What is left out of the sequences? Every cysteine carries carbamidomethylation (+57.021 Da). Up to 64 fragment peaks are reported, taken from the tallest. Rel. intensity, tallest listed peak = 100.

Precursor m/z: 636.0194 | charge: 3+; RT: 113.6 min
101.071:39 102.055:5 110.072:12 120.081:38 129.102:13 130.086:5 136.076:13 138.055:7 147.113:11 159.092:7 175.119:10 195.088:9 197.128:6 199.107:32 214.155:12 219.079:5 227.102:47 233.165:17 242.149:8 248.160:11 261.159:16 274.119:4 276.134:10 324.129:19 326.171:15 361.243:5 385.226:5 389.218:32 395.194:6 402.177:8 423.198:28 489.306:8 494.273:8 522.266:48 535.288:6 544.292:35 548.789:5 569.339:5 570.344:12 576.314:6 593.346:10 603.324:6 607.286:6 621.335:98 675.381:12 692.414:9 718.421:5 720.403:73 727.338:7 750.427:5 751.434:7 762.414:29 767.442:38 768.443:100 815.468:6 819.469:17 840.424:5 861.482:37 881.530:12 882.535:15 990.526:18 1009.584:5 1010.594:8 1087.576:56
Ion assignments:
147.11	y1 +K
248.16	y2 +T
361.24	y3 +L
489.31	y4 +Q
675.38	y5 +W
762.41	y6 +S
861.48	y7 +V
990.53	y8 +E
1087.58	y9 +P
544.29	y9²⁺
195.09	b2 +GH
324.13	b3 +E
423.20	b4 +V
522.27	b5 +V
621.34	b6 +V
720.40	b7 +V
819.47	b8 +V
129.10	y1-H2O
130.09	y1-NH3
535.29	y9-H2O²⁺
603.32	b6-H2O
494.27	a5
197.13	int(VP)
199.11	int(PE-CO)
214.16	int(QL-CO)
227.10	int(PE)
242.15	int(QL)
274.12	int(SW)
326.17	int(VPE)
402.18	int(SWQ)
727.34	int(PEVSWQ)
101.07	imm. Q
102.06	imm. E
110.07	imm. H
159.09	imm. W
Sequences that fit:
  GHEVVVVVPEVSWQLTK (confidence 99%)
Molecular formula: C88H140N22O25; Protein: UDP-glucuronosyltransferase 1A7 (Ugt1a7, Q6ZQM8); Position in protein: 52-68; Residues the ladder does not order: G1-H2

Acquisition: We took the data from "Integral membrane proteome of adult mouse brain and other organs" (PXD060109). Sample origin: Mus musculus. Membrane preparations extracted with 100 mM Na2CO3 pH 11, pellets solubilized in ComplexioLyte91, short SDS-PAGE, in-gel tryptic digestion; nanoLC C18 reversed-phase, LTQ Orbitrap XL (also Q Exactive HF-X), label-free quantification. Recorded for this sample: genotype: wild type; material: intestine; extract: integral membrane fraction (carbonate-extracted); time: adult. The protease used was trypsin.